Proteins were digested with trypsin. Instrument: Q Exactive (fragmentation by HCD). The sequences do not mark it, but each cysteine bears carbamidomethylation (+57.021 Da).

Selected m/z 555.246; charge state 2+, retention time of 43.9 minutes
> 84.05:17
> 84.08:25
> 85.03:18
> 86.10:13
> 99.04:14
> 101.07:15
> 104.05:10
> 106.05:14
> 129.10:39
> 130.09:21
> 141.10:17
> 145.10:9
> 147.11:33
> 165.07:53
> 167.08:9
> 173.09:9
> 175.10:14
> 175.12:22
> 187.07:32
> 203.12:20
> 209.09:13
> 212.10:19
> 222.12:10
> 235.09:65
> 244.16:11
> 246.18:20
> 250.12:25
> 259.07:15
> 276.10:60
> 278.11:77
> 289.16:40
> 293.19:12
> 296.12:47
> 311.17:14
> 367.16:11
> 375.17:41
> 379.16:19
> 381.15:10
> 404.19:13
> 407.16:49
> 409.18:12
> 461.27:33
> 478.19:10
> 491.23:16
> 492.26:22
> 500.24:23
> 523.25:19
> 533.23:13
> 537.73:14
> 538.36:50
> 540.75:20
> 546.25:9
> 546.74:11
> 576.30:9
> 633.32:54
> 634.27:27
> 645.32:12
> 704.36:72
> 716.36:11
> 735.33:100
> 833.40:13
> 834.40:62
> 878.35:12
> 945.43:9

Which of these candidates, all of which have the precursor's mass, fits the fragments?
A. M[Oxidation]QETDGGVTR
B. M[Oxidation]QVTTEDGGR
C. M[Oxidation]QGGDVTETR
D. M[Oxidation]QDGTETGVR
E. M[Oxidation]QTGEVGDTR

Selected: B, M[Oxidation]QVTTEDGGR. The b and y ion matches total 3 for A, 10 for B, 3 for C, 3 for D and 3 for E.

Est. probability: 0.99
Ion assignments:
y1+	175.12
y3+	289.16
y4+	404.19
y5+	533.23
y6+	634.27
y7+	735.33
y8+	834.40
b2+	276.10
b3+	375.17
b8+	878.35
y9-NH3+	945.43
b2-CH4SO+	212.10
b2-NH3+	259.07
b3-CH4SO+	311.17
prec-CH4SO++	523.25
prec-H2O++	546.25
prec-NH3++	546.74
imm E-H2O	84.05
imm Q	101.07
imm M	104.05